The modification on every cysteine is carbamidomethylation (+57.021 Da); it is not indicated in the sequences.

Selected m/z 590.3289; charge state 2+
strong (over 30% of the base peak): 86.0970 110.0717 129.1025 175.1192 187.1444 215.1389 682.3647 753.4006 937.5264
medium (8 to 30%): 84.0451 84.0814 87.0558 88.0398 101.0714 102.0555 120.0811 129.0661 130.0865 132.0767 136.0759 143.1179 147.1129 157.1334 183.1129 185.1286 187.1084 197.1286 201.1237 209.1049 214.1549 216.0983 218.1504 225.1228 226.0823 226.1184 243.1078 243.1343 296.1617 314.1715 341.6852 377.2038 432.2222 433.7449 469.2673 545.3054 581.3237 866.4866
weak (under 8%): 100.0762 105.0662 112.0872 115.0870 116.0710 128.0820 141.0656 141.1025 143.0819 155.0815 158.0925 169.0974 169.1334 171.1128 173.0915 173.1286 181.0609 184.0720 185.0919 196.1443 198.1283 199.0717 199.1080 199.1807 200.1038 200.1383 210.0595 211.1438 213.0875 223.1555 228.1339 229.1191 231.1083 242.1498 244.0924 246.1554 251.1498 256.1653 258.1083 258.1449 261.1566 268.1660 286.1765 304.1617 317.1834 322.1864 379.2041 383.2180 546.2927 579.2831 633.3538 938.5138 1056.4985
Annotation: y1+ +R 175.12, y2+ +E 304.16, y3+ +Q 432.22, y4+ +L 545.31, y5+ +H 682.36, y5++ 341.69, y6+ +A 753.40, y6++ 377.20, y7+ +L 866.49, y7++ 433.74, y8+ +A 937.53, y8++ 469.27, b2+ +EI 243.13, b3+ +A 314.17, y1-NH3+ 158.09, b2-H2O+ 225.12, b3-H2O+ 296.16, a1+ 102.06, a2+ 215.14, a3+ 286.18, precursor-H2O++ 581.32, IA-CO internal 157.13, IA internal 185.13, AH internal 209.10, LQ-CO internal 214.15, HL-CO internal 223.16, LQ internal 242.15, HL internal 251.15, ALA internal 256.17, QE internal 258.11, LAH internal 322.19, imm(E-H2O) 84.05, imm(L/I) 86.10, imm(Q) 101.07, imm(H) 110.07, imm(R-NH3) 112.09
First choice: EIALAHLQER, 99%
Modified residues: none | Formula: C51H86N16O16 | Theoretical neutral mass: 1178.6408 Da | Share of listed intensity explained: 57% | Bond coverage: 8 of 9 | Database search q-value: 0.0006 | Protein: Uncharacterized protein (tag-281, Q9U3J3) | Position in protein: 30-39 | Organism: Caenorhabditis elegans | Measured neutral mass: 1178.643 Da | Residues the ladder does not order: E1-I2

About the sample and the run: Organisms in this study: Caenorhabditis elegans and Homo sapiens. The proteins had been digested by trypsin. Acquisition details: instrument Q Exactive HF, fragmentation HCD.